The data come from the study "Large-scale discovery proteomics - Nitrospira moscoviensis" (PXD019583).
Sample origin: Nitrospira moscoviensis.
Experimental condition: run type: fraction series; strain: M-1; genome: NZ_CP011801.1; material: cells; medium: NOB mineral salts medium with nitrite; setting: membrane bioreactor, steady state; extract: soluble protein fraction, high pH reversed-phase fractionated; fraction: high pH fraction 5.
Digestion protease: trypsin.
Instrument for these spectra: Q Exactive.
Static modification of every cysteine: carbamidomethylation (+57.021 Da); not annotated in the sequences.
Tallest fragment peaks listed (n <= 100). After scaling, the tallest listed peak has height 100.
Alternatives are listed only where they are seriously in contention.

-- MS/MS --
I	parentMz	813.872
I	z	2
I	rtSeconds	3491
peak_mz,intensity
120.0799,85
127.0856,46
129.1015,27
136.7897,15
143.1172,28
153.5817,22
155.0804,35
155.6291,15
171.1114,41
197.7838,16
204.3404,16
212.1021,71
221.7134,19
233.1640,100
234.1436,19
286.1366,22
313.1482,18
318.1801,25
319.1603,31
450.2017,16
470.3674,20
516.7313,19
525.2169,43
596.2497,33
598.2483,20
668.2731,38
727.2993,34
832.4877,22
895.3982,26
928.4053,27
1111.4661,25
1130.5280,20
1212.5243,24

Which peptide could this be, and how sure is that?
  FIGPTSENIAM(ox)MGDK (very likely, 95%)
  FIGPTSENIAMM(ox)GDK (long shot, 5%)

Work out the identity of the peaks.
233.1640: a2, 120.0799: imm F, 668.2731: y6, 319.1603: y3, 129.1015: y1-18, 895.3982: y8, 1111.4661: y10, 318.1801: b3, 1212.5243: y11, 286.1366: internal PTS, 598.2483: y11-17^2, 450.2017: y4